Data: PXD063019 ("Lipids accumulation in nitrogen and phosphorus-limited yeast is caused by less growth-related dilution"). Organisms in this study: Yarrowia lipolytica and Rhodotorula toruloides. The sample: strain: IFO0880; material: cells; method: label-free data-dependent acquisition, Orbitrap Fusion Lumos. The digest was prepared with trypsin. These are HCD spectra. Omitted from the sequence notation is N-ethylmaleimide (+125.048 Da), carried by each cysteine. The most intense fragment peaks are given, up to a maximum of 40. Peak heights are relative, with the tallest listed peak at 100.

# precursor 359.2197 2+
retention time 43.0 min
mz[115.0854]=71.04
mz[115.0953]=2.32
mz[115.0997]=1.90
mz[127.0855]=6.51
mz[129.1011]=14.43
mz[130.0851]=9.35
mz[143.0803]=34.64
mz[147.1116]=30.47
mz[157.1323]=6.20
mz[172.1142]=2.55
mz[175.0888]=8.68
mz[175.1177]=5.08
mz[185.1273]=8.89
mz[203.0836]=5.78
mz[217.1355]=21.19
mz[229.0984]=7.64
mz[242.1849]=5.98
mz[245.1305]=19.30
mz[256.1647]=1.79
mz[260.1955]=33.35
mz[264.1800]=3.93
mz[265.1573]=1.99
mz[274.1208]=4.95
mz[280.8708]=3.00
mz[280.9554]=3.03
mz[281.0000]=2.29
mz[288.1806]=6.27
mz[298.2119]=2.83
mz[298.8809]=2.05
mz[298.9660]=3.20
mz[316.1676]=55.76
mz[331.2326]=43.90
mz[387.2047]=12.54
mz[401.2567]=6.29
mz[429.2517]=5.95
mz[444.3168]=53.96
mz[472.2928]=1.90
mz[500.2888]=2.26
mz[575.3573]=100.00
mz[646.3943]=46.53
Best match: AAMLALK, very high, 99%
Calculated mass: 716.4255 Da | Mass error: -0.9 ppm | Backbone bonds with an ion: 6 of 6 | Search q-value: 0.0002 | Precursor neutral mass: 716.425 Da
Explained peaks:
575.3573,y5
115.0854,a2
316.1676,internal AML
444.3168,y4
646.3943,y6
331.2326,y3
143.0803,b2
260.1955,y2
147.1116,y1
217.1355,internal ML-CO
245.1305,internal ML
129.1011,y1-H2O
387.2047,b4
130.0851,y1-NH3
185.1273,internal LA
175.0888,internal AM-CO
288.1806,y5^2
157.1323,internal LA-CO
242.1849,y2-H2O
429.2517,internal MLAL
203.0836,internal AM
274.1208,b3
298.2119,internal LAL